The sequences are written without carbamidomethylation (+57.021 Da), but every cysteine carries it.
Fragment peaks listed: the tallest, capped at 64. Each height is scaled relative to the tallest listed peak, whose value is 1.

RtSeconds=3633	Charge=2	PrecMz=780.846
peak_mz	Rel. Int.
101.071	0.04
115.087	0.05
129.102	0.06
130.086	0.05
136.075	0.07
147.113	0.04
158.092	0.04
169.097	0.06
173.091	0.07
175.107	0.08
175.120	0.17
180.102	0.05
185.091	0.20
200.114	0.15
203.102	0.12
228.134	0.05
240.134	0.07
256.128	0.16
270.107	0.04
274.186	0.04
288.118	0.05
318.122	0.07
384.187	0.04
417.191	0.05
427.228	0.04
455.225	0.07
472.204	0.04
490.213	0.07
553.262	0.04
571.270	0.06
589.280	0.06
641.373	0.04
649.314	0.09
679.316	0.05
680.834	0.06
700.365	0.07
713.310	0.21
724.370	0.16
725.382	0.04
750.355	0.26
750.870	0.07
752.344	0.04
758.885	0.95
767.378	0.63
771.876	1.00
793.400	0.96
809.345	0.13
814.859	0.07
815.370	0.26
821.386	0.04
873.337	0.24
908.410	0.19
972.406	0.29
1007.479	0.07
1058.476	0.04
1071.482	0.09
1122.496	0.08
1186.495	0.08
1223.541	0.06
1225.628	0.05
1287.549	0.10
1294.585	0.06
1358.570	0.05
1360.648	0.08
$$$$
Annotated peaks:
- 972.406: y7
- 873.337: y6
- 713.310: y5
- 185.091: b2-H2O
- 908.410: y7-CH4SO
- 175.120: y1
- 256.128: b3-H2O
- 809.345: y6-CH4SO
- 203.102: b2
- 1287.549: y10
- 1071.482: y8
- 649.314: y5-CH4SO
- 1186.495: y9
- 1122.496: y9-CH4SO
- 175.107: a2
- 1007.479: y8-CH4SO
- 136.075: imm. Y
- 490.213: b5
- 589.280: b6
- 571.270: b6-H2O
- 1294.585: y11-CH4SO
- 1358.570: y11
- 288.118: internal ATD
- 158.092: y1-NH3
- 270.107: internal ATD-H2O
- 472.204: b5-H2O
Sequence: TTATDVVCPM(+15.99)YMR
Confidence: moderate, 65%
Also possible: TTATDVVCPMYM(+15.99)R - very low, 35%
The doubt is over which residue is modified.
Measured neutral mass: 1559.677 Da

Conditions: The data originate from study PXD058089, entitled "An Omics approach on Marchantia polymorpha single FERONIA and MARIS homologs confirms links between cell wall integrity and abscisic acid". Derived from Marchantia polymorpha. Sample details: run type: fraction series; material: thallus with rhizoids; pooled conditions: Tak-1, Tak-2, Mpfer-1, Mpmri-1; extract: strong cation exchange fractionation; fraction: SCX fraction 5. Proteolysis was carried out with trypsin. Acquisition: HCD on Q Exactive Plus.